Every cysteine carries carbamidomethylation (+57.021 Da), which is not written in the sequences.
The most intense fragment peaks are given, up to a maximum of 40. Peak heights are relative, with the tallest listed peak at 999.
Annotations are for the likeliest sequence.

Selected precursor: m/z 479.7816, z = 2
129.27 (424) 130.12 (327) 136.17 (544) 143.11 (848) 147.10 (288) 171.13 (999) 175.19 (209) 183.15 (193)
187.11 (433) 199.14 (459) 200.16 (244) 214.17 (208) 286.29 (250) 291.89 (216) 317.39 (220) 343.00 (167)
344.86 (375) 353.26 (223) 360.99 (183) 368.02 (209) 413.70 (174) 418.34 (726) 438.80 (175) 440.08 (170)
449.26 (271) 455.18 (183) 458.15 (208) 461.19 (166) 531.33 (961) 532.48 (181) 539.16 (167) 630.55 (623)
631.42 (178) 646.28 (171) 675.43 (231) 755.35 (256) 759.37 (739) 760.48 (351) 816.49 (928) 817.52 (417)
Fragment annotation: 147.10 (y(1)), 317.39 (y(3)), 418.34 (y(4)), 531.33 (y(5)), 630.55 (y(6)), 759.37 (y(7)), 816.49 (y(8)), 143.11 (b(2)), 200.16 (b(3)), 183.15 (b(3)-NH3), 532.48 (y(5) isotope), 631.42 (y(6) isotope), 760.48 (y(7) isotope), 817.52 (y(8) isotope)
Proposed peptide: AAGEVLTGLK, probability 99%
Chemical formula: C42H75N11O14
Theoretical neutral mass: 957.5495 Da
Precursor mass error: -0.9 ppm
Matched intensity: 48%
Bond coverage: 7 of 9
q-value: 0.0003
Precursor neutral mass: 957.549 Da

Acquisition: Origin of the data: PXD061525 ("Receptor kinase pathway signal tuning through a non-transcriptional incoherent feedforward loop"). Origin (species): Arabidopsis thaliana. Sample conditions: treatment: CLE45 peptide; material: seedlings; dose: 20 nM; time: 2 h treatment; extract: anti-GFP immunoprecipitate, MAKR5 gel band 60-100 kDa. Proteins were digested with trypsin. Instrument = Orbitrap Fusion. The fragment scans are low resolution (about ±0.5 m/z).